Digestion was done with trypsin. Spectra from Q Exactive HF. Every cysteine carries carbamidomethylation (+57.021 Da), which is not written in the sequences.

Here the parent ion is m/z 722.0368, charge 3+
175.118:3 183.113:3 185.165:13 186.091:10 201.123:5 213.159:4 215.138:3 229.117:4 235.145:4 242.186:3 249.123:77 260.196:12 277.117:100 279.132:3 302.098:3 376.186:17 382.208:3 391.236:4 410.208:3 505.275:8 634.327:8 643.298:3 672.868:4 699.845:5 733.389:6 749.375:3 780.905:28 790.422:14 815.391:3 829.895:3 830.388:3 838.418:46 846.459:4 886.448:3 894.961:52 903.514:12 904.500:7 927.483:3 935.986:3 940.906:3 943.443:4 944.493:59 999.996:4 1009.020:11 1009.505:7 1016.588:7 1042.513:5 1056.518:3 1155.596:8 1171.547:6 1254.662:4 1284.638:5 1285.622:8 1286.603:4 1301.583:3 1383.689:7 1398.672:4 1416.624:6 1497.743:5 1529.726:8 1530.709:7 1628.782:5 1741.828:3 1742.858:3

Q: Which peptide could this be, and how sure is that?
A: FEVIDSENLRDIVENMIK
Match confidence: 99%

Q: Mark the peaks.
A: 277.117: b2, 249.123: a2, 944.493: y16++, 894.961: y15++, 838.418: y14++, 780.905: y13++, 376.186: b3, 185.165: VI-CO internal, 260.196: y2, 1009.020: y17++, 505.275: y4, 634.327: y5, 1009.505: b17++, 733.389: y6, 201.123: EV-CO internal, 391.236: y3, 229.117: EV internal, 213.159: VI internal, 672.868: y11++, 935.986: y16-NH3++, 886.448: y15-NH3++, 242.186: y2-H2O